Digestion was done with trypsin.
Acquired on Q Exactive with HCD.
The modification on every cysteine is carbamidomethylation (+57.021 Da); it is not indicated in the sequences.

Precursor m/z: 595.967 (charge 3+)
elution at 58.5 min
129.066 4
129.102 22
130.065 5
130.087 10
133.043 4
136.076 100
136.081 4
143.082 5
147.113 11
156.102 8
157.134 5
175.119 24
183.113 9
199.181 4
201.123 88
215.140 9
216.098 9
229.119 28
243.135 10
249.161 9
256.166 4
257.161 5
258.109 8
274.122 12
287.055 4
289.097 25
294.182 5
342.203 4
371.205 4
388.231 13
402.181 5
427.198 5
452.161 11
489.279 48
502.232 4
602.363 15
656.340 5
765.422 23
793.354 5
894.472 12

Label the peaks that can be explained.
175.119  y(1)
388.231  y(3)
489.279  y(4)
602.363  y(5)
765.422  y(6)
894.472  y(7)
229.119  b(2)
342.203  b(3)
502.232  b(4)
793.354  b(6)
257.161  y(2)-NH3
371.205  y(3)-NH3
201.123  a(2)
215.140  int IT
216.098  int TN
274.122  int LC
289.097  int CQ
402.181  int LCQ
452.161  int CQY
133.043  C(cam) immonium
136.076  Y immonium

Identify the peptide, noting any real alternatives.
{"DILCQYVEYITNVR": 0.99}

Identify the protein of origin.
ribonucleoside-diphosphate reductase (EAY46_06555, A0ABR9Z2P7), residues 303 to 316; number of other genes with the same peptide: 1.

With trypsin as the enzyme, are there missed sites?
No site was missed.